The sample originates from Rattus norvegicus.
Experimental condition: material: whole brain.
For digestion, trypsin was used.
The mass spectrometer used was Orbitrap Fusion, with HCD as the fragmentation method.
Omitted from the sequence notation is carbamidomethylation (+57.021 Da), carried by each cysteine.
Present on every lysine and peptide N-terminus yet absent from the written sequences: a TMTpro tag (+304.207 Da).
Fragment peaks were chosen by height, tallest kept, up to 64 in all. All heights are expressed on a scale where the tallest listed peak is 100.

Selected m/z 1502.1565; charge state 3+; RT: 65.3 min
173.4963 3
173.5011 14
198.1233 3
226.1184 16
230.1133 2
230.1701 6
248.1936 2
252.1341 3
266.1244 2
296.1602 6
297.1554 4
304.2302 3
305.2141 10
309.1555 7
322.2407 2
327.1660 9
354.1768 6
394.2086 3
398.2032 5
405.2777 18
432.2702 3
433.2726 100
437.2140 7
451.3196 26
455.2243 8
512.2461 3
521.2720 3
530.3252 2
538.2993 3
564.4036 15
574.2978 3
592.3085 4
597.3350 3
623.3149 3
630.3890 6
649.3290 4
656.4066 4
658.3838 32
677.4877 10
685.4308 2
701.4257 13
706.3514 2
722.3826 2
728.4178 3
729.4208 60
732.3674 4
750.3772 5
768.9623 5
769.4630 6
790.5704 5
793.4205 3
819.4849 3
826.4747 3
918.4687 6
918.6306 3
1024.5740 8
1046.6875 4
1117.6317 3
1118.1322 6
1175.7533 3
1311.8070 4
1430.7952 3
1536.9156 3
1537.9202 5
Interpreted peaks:
433.27	b1
729.42	b4
658.38	b3
451.32	y1
405.28	a1
226.12	int PQ
564.40	y2
701.43	a4
677.49	y3
305.21	whole tag
327.17	int TPQ
1024.57	b7
455.22	int TPQQ
309.16	int TPQ-H2O
769.46	y10^2 iso1
630.39	a3
354.18	int PQQ
296.16	int PPT
1118.13	y17^2 iso1
1537.92	y10 iso1
768.96	y10^2
790.57	y4
398.20	int QTPA
656.41	y8^2
592.31	int PQAPPT
297.16	int PQA
649.33	int PPTPQQ
1046.69	y6
1311.81	y8
1536.92	y10
623.31	int PQQTPA
918.63	y5
1117.63	y17^2
521.27	int PPTPQ
826.47	b5
512.25	int PQTQG
198.12	int PQ-CO
394.21	int PQAP
819.48	y11^2
266.12	int QH
530.33	b2
230.11	int QT
Proposed peptide: QPQAPPTPQQTPAPQTQGLPTQAQATPQHQQQLLLK
Estimated probability: 0.90
Other possibilities: none found
Molecular formula: C186[13C]14H325N53[15N]4O60
Mass error: -0.1 ppm
Matched intensity: 84%
Bond coverage: 16 of 35
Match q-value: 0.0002
Measured neutral mass: 4503.448 Da